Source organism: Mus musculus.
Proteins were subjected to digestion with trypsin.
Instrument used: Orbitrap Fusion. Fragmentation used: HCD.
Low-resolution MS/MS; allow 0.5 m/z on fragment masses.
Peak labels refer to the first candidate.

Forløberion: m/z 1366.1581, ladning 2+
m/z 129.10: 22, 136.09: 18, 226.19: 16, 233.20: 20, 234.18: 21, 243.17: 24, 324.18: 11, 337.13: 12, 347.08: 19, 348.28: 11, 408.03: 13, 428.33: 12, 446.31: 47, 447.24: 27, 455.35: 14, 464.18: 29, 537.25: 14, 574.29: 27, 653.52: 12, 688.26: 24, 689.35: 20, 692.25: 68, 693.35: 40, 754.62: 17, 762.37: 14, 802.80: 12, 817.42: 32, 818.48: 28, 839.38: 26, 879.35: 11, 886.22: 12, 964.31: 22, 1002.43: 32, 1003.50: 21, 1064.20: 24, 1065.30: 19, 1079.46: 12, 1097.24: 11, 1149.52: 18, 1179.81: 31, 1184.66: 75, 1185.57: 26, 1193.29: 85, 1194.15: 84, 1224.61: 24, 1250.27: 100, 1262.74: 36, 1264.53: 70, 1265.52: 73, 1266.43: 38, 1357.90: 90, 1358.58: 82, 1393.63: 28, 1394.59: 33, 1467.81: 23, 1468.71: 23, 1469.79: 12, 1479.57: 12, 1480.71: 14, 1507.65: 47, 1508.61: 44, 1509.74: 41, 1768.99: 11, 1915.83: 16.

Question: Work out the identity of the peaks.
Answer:
234.18,y2 +SK
347.08,y3 +L
446.31,y4 +V
574.29,y5 +K
817.42,y7 +EN
1224.61,y10 +PYF
1467.81,y12 +EN
464.18,b4
692.25,b6 +ID
839.38,b7 +F
1002.43,b8 +Y
1149.52,b9 +F
1264.53,b10 +D
1393.63,b11 +E
1507.65,b12 +N
802.80,b13^2+ +P
1079.46,b17^2+
1193.29,b19^2+ +KV
129.10,y1-H2O
428.33,y4-H2O
1479.57,a12
688.26,y6 or b11-H2O^2+
136.09,Imm-Y
693.35,b6 13C
1003.50,b8 13C
1468.71,y12 13C
1508.61,b12 13C

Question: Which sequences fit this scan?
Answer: SGYRIDFYFDENPYFENKVLSK
Reliability: 99%

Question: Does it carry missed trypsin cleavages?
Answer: Missed cleavage count: 2; located after R4 and K18.

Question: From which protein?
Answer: Protein SET (Set, Q9EQU5), residues 132 to 153.

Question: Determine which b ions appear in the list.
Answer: b4, b6, b7, b8, b9, b10, b11, b12, b13, b17 and b19.

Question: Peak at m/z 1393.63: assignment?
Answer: Peak at m/z 1393.63, assigned b11: the first 11 residues (SGYRIDFYFDE), charge 1+.